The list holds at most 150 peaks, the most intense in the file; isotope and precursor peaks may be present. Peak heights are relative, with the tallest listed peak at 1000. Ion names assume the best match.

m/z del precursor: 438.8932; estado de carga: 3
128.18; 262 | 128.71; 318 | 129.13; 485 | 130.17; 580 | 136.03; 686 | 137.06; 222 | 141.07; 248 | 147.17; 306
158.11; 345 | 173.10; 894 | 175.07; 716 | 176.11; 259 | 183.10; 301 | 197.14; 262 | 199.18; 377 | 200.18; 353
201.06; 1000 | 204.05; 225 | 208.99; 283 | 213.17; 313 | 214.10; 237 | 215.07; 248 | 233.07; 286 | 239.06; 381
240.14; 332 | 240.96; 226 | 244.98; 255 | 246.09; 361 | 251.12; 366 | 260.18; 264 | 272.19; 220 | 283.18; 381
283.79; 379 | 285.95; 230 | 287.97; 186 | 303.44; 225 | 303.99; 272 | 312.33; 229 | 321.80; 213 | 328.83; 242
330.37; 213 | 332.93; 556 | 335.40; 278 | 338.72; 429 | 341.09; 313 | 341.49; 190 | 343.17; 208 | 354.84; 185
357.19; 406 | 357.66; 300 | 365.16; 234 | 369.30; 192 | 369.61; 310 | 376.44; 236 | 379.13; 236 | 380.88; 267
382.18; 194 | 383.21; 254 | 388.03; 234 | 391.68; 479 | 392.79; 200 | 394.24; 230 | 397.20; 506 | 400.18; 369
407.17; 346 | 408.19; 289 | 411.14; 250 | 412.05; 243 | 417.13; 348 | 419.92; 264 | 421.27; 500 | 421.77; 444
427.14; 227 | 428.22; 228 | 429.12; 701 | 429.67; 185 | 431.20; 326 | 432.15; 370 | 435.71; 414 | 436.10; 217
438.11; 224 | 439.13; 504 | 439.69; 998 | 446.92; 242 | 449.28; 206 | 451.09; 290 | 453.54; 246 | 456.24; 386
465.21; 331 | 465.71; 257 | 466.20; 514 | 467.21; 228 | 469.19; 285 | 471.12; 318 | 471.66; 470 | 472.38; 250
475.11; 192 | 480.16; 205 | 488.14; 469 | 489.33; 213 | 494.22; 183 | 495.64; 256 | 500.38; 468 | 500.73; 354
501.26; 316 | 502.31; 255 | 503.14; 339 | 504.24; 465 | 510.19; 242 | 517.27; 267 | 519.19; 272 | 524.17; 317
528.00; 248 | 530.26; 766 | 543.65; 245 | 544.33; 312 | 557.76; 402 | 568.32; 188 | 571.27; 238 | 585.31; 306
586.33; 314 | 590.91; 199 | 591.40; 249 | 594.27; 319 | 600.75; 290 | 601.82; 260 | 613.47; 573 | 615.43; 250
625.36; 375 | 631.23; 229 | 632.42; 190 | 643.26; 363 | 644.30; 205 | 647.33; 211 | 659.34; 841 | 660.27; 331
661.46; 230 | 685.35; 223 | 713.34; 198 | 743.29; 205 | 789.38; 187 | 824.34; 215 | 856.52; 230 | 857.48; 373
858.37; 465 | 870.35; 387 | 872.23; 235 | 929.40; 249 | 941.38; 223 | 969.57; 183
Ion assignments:
- y1 +R, 175.07
- y4 +SIL, 488.14
- y5 +H, 625.36
- y6²⁺ +S, 357.19
- y7²⁺ +S, 400.18
- y8 +G, 856.52
- y8²⁺, 429.12
- y9 +L, 969.57
Assignment: TDELGSSHSILR, almost certain
Chemical formula: C54H91N17O21; Monoisotopic mass: 1313.6575 Da; Mass error: +0.2 ppm; Explained intensity: 7%; Cleavages seen: 7 of 11; Neutral mass: 1313.658 Da; Order taken from the database: T1-E3, S9-L11

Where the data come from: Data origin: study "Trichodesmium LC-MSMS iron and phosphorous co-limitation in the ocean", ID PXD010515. The sample was taken from Trichodesmium erythraeum IMS101. Sample details: strain: IMS101. Proteins were subjected to digestion with trypsin. What were the spectra measured on? Orbitrap Fusion. Low-resolution MS/MS; allow 0.5 m/z on fragment masses.